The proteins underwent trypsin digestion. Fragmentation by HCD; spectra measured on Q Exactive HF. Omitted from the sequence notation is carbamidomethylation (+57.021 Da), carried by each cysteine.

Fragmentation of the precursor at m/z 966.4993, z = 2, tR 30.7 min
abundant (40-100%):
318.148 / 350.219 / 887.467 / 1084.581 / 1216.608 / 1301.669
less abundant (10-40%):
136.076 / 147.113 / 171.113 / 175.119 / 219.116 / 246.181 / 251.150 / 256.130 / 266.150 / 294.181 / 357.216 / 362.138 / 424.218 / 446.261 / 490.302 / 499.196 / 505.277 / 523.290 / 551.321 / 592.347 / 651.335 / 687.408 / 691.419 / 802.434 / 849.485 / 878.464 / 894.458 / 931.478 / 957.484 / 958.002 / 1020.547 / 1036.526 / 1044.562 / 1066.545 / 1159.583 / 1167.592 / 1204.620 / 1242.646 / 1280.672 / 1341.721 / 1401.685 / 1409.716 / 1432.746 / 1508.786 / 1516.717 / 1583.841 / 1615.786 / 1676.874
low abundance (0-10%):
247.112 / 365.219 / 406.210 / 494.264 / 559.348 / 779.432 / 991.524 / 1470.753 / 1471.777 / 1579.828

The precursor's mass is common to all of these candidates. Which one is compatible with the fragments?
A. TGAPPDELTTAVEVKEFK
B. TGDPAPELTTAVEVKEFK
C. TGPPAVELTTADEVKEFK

Candidate C, TGPPAVELTTADEVKEFK. Matches (b and y ions) = 7 for A, 5 for B and 16 for C.

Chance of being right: 99%
Identified fragments:
147.11: y1
256.13: b3
266.15: int. PPA
294.18: y2
357.22: int. EVK
365.22: int. PPAV
406.21: b5-H2O
424.22: b5
494.26: int. PPAVE
505.28: b6-H2O
523.29: b6
551.32: y4
779.43: y6
878.46: y16-H2O++
887.47: y16++
894.46: y7
1020.55: b11-H2O
1066.55: y9
1167.59: y10
1280.67: y11
1409.72: y12
1508.79: y13
1579.83: y14
1676.87: y15